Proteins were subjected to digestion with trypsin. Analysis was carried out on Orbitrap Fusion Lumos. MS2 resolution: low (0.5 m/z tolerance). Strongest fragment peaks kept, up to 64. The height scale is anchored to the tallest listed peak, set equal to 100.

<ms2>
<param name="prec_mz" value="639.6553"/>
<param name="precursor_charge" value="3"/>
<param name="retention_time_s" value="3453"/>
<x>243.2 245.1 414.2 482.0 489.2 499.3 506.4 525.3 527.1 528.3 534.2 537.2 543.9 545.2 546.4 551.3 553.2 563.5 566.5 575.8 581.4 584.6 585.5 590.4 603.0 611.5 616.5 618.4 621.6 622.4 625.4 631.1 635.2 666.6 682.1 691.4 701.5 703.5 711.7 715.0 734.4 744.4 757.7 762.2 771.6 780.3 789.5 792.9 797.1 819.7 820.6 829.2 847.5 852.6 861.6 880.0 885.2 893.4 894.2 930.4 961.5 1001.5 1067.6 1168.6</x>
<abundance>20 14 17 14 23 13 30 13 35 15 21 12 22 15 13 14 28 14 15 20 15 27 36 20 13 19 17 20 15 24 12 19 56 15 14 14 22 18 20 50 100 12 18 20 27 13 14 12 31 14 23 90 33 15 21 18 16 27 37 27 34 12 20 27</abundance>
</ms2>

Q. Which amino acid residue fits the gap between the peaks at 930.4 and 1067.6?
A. Observed 137.2, residue mass 137.1, matched to histidine (H).

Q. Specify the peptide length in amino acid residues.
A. The peptide has 17 residues.

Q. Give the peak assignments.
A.
489.2,y4
930.4,b9
1067.6,b10 +H
534.2,b10^2
1168.6,b11 +T
715.0,b13^2 +PY
771.6,b14^2 +L
829.2,b15^2 +D
893.4,b16^2 +E
243.2,y2-H2O
525.3,b10-H2O^2

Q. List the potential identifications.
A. SM(ox)AARGNLIHTPYLDEL (very likely)

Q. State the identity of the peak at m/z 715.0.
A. Identity of m/z 715.0: b13^2 - the first 13 residues (SMAARGNLIHTPY), charge 2+.